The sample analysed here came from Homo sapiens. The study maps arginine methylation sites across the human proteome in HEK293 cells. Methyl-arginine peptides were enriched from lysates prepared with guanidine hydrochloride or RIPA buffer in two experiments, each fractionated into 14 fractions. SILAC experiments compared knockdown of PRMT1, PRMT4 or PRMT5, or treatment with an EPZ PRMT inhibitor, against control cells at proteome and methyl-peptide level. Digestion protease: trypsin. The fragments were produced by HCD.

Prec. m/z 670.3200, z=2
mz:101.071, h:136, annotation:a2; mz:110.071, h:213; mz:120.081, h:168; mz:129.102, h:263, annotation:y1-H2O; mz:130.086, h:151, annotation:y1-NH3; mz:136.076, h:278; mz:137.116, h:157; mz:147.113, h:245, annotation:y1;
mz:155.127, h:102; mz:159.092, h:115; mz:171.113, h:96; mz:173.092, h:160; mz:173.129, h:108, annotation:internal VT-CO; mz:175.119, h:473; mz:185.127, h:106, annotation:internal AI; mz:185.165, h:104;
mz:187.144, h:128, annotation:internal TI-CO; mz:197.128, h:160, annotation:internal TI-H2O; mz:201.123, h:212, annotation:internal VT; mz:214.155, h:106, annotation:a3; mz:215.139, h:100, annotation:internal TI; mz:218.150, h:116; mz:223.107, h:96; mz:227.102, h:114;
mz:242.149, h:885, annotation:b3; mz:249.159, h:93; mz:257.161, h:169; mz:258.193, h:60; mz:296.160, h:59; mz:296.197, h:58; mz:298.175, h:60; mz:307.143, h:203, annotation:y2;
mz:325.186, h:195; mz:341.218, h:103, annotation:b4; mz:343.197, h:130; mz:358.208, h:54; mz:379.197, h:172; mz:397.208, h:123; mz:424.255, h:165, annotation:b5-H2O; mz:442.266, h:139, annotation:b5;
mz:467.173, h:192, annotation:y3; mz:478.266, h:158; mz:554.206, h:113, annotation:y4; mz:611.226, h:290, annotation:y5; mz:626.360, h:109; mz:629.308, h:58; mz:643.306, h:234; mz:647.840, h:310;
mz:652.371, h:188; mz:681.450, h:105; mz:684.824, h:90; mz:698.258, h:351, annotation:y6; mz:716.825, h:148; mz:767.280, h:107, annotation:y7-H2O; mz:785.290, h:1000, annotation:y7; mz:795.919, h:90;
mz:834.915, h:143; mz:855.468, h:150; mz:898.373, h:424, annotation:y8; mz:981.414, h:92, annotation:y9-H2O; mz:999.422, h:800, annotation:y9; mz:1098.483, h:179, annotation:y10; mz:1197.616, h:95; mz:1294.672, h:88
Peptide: GAIVTISSGSC(+57.02)C(+57.02)K
Conf.: 99%
PTMs: carbamidomethylation on C11 and carbamidomethylation on C12
Mass error: -1.3 ppm
Intensity explained: 56%
Bonds covered: 10 of 12
Protein: Inactive hydroxysteroid dehydrogenase-like protein 1 (HSDL1, Q3SXM5)
Location: 198-210
Organism: Homo sapiens
Neutral mass: 1338.625 Da